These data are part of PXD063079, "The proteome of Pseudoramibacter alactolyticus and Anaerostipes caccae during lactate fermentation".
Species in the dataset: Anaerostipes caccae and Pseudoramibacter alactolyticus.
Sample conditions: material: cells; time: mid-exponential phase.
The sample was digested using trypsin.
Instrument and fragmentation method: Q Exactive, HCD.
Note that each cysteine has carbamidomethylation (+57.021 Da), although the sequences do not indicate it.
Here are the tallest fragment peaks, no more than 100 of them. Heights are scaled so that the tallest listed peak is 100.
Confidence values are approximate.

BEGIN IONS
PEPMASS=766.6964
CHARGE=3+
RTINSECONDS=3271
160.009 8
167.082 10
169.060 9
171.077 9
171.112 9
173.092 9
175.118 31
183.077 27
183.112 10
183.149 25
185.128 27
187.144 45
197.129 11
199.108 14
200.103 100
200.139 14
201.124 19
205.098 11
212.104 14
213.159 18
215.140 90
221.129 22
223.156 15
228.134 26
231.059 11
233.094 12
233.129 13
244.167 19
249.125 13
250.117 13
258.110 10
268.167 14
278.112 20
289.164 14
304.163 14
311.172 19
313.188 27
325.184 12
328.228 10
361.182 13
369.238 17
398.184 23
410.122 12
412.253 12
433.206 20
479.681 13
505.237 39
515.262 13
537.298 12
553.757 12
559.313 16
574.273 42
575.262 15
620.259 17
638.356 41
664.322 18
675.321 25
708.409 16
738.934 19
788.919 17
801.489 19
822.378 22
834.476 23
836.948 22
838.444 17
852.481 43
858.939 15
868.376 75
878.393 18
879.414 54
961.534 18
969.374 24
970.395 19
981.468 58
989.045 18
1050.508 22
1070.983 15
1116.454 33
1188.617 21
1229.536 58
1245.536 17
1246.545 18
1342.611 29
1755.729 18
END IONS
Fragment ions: b2 at 200.103, y9 at 1229.536, y8 at 1116.454, y1 at 175.118, y10 at 1342.611, b2-NH3 at 183.077, b3 at 313.188, y7 at 969.374, y3 at 433.206, y2 at 304.163, b4 at 412.253
Putative peptide: AQIVM(ox)PYHILFDEYEEER (95%)
Modified residues: oxidation on M5
Molecular formula: C104H152N24O33S
Error: -0.0 ppm
Matched intensity: 20%
Measured neutral mass: 2297.067 Da
Order not shown by the fragments: A1-Q2, M5-H8, D12-E15